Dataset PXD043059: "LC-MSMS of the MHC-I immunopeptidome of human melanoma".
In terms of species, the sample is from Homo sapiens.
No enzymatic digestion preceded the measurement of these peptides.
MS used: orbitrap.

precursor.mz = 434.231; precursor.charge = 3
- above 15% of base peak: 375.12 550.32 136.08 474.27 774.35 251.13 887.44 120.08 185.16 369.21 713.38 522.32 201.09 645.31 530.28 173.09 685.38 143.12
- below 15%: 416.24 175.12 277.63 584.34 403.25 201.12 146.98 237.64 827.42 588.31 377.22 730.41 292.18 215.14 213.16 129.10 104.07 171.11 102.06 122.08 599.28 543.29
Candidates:
- RVFFYNPTTR	99%
Molecular formula: C61H89N17O15 | Calculated monoisotopic mass: 1299.6724 Da | Share of listed intensity explained: 38% | Backbone bonds with an ion: 6 of 9 | From protein: Transcription elongation regulator 1 (TCERG1, O14776) | Location: 543-552 | Species: Homo sapiens | Observed mass: 1299.671 Da | Order taken from the database: R1-F3
Identified fragments:
175.12 y1
377.22 y3
474.27 y4
237.64 y4(2+)
588.31 y5
403.25 b3
550.32 b4
713.38 b5
827.42 b6
120.08 b2-NH3(2+)
522.32 a4
685.38 a5
136.08 imm(Y)